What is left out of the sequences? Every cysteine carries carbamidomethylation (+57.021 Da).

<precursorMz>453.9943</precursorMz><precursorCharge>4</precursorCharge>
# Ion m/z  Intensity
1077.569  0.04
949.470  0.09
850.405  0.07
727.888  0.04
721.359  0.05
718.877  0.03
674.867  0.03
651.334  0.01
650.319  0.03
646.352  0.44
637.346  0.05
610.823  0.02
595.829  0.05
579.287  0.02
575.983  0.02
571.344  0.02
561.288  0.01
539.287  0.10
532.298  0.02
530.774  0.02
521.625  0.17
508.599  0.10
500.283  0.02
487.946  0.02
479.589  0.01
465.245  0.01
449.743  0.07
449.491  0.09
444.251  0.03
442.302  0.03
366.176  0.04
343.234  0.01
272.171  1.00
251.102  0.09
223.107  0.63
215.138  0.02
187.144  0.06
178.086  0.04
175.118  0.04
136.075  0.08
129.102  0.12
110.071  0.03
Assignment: SYTLKVEAANVHIDPR
Match confidence: confident, 99%
Modified residues: none
Formula: C80H129N23O25
Mass error: -2.7 ppm
Intensity explained: 70%
Backbone bonds with an ion: 11 of 15
Source protein: Cadherin-8 (CDH8, P55286)
Precursor neutral mass: 1811.948 Da
Stretches of unproven order: E7-N10, I13-D14
Annotated peaks: 175.12 [y1], 272.17 [y2], 500.28 [y4], 637.35 [y5], 561.29 [y10²⁺], 610.82 [y11²⁺], 674.87 [y12²⁺], 487.95 [y13³⁺], 521.63 [y14³⁺], 575.98 [y15³⁺], 251.10 [b2], 1077.57 [b10], 539.29 [b10²⁺], 530.77 [b10-NH3²⁺], 223.11 [a2], 449.49 [precursor-H2O⁴⁺], 449.74 [precursor-NH3⁴⁺], 187.14 [internal TL-CO], 215.14 [internal TL], 343.23 [internal TLK], 366.18 [internal HID], 442.30 [internal TLKV], 465.25 [internal VHID], 110.07 [imm. H], 136.08 [imm. Y]

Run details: The analysed material came from Homo sapiens. Peptides were produced with trypsin as the protease. Frag. method: HCD.